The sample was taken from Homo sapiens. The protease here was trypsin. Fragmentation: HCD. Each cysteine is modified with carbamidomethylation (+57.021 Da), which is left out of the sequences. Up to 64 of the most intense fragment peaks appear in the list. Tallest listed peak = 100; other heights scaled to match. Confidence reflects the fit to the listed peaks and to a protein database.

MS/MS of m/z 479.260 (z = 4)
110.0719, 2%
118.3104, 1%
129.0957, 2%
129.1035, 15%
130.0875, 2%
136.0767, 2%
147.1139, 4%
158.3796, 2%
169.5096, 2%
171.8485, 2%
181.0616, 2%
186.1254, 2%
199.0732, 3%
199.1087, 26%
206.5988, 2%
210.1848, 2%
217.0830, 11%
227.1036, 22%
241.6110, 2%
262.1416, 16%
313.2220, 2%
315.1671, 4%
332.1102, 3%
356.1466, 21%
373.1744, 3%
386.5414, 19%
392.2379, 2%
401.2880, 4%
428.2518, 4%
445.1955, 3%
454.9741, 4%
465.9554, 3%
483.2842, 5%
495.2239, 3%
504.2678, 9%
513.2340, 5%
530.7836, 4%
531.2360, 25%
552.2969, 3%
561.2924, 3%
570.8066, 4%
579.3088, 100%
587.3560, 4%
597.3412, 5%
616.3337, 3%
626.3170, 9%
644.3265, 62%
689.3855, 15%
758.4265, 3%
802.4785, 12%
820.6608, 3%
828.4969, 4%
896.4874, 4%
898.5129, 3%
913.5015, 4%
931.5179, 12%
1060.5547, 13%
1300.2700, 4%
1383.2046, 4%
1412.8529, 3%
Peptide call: KADTDLLPEEIGKLEDK
Assignment confidence: 0.99
Other possibilities: none found
Elemental formula: C83H140N20O31
Theoretical neutral mass: 1912.9993 Da
Explained intensity: 78%
Protein: Sorting nexin-7 (SNX7, Q9UNH6)
Protein's organism: Homo sapiens
Observed mass: 1913.011 Da
Residues whose order the peaks leave open: K1-D3, T4-L6, G12-K13, L14-E15
Annotation: 147.1139: y1, 262.1416: y2, 504.2678: y4, 689.3855: y6, 802.4785: y7, 931.5179: y8, 1060.5547: y9, 530.7836: y9^2, 579.3088: y10^2, 386.5414: y10^3, 315.1671: b3, 644.3265: b6, 129.1035: y1-18, 130.0875: y1-17, 373.1744: y3-18, 913.5015: y8-18, 513.2340: b5-18, 626.3170: b6-18, 616.3337: a6, 186.1254: internal GK, 199.0732: internal DT-18, 199.1087: internal PE-28, 217.0830: internal DT, 227.1036: internal PE, 332.1102: internal DTD, 356.1466: internal PEE, 428.2518: internal EIGK, 445.1955: internal DTDL